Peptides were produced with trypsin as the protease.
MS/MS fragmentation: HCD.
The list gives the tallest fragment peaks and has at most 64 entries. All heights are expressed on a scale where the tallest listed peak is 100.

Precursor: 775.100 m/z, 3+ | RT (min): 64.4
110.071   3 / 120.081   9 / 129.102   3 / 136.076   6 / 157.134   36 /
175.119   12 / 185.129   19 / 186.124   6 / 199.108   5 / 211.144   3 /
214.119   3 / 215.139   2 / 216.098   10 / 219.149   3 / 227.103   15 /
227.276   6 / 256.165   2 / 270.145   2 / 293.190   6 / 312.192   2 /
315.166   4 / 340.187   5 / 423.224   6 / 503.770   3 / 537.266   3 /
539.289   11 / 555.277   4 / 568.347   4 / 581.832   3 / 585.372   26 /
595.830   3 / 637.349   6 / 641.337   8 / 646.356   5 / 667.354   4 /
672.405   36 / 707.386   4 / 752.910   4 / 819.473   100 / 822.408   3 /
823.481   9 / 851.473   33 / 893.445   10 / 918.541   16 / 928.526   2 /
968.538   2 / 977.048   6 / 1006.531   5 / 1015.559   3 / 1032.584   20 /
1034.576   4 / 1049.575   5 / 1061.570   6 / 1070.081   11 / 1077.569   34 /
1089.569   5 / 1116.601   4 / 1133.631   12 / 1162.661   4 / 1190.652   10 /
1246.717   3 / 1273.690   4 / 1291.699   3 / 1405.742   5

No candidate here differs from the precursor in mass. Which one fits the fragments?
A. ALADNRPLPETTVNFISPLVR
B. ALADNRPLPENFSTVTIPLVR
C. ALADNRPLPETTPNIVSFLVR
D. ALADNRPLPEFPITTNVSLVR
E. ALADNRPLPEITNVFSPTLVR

ALADNRPLPEITNVFSPTLVR, candidate E. b and y ions matched: 11 for A, 11 for B, 11 for C, 11 for D and 23 for E.

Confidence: 99%
Ion assignments: y1+ = 175.12, y5+ = 585.37, y5++ = 293.19, y6+ = 672.41, y7+ = 819.47, y8+ = 918.54, y9+ = 1032.58, y10+ = 1133.63, y11+ = 1246.72, y17++ = 977.05, y19++ = 1070.08, b2+ = 185.13, b3+ = 256.17, b6+ = 641.34, b8+ = 851.47, b10+ = 1077.57, b10++ = 539.29, b11+ = 1190.65, b11++ = 595.83, b12+ = 1291.70, b12++ = 646.36, b13+ = 1405.74, b14++ = 752.91, y5-NH3+ = 568.35, y9-NH3+ = 1015.56, y10-NH3+ = 1116.60, y17-NH3++ = 968.54, y19-NH3++ = 1061.57, b12-H2O+ = 1273.69, b12-H2O++ = 637.35, a2+ = 157.13, a8+ = 823.48, a10+ = 1049.58, a11+ = 1162.66, internal NV-CO = 186.12, internal PT = 199.11, internal PL = 211.14, internal NV = 214.12, internal IT = 215.14, internal TN = 216.10, internal PE = 227.10, internal PTL = 312.19, internal TNV = 315.17, internal LPE = 340.19, internal PEITN = 555.28, imm(F) = 120.08